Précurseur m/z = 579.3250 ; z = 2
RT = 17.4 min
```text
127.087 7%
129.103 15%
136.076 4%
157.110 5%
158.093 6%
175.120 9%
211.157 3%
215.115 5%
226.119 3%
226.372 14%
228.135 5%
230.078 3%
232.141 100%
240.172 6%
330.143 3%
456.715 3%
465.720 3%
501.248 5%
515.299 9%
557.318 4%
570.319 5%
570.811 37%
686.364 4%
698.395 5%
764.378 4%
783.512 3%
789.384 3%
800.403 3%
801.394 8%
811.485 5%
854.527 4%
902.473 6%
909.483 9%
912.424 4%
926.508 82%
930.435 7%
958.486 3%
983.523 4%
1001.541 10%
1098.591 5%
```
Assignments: 157.11 y1-H2O | 158.09 y1-NH3 | 175.12 y1 | 215.12 y2-NH3 | 228.14 internal-LN | 232.14 y2 | 330.14 y3-NH3 | 570.32 precursor-H2O^2 | 570.81 precursor-NH3^2 | 698.40 b6 | 789.38 y7 | 811.49 b7 | 902.47 y8 | 909.48 b8-NH3 | 926.51 b8 | 983.52 b9 | 1001.54 y9
Assignment: RVLNTNIDGR, probability 0.99
Chemical formula: C47H84N18O16
Calculated monoisotopic mass: 1156.6313 Da
Error: +3.6 ppm
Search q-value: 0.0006
Source protein: Small ribosomal subunit protein uS13 (RPS18, P62269)
Location: 14-23
Organism: Homo sapiens
Stretches of unproven order: N4-N6

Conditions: Material from Homo sapiens was analysed. Pan-14-3-3 antibody immunoprecipitation from 1 mg lysate on protein A/G magnetic beads, on-bead trypsin digestion, C18 desalting; nanoLC C18 50 cm, 68 min gradient, Orbitrap Exploris 480, DDA HCD positive mode. Recorded for this sample: strain: MCF7; material: cells; extract: pan-14-3-3 immunoprecipitation. Digestion of the proteins employed trypsin. Spectra were acquired by HCD fragmentation; the instrument was Orbitrap Exploris 480.